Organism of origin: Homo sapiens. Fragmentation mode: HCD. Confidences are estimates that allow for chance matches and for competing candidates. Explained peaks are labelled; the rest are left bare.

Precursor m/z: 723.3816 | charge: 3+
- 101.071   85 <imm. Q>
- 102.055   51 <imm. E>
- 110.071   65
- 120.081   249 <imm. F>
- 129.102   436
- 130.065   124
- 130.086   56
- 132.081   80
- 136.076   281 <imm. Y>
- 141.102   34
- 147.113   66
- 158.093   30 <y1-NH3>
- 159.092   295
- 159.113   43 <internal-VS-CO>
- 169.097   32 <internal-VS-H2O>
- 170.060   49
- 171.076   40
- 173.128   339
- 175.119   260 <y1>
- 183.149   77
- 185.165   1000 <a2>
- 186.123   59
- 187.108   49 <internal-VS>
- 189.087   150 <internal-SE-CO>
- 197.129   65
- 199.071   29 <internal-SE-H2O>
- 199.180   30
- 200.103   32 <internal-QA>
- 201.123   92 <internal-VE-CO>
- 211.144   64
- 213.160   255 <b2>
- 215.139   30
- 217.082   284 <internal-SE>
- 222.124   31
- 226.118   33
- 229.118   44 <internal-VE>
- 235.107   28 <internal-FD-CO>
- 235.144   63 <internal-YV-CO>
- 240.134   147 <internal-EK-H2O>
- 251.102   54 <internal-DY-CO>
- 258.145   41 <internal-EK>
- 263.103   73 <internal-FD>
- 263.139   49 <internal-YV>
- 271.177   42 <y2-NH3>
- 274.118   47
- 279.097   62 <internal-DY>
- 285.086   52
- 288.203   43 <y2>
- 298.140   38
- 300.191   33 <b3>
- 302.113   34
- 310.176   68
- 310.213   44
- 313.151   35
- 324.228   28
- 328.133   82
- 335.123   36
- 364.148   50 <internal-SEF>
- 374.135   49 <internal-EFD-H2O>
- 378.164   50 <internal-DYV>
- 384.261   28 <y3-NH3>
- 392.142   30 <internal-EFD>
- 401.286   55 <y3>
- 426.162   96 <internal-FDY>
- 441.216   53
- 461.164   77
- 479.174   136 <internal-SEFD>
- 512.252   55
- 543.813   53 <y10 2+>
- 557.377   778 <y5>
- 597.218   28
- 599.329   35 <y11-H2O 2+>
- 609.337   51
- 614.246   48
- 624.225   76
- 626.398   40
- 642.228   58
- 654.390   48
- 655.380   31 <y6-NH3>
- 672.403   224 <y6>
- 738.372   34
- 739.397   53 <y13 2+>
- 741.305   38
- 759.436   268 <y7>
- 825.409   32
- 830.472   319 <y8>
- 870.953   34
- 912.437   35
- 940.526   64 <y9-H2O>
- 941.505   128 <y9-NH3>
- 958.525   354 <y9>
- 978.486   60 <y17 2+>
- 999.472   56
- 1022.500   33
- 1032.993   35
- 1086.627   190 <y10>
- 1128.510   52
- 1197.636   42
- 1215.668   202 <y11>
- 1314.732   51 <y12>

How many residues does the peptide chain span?
Its length is 19 residues.

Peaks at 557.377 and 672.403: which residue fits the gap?
That is a gap of 115.026, so it matches asparagine (N) with deamidation (residue mass 115.027).

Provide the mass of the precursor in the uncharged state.
2167.123 Da, which is the difference m/z − 1.00728 multiplied by 3.

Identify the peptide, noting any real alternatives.
1. IVSEFDYVEKQASN[+0.9840]GVLIR [high]

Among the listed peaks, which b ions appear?
b2 and b3.

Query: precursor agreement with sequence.
With a calculated m/z of 723.3793, the error comes to +3.2 ppm.

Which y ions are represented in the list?
y1, y2, y3, y5, y6, y7, y8, y9, y10, y11, y12, y13 and y17.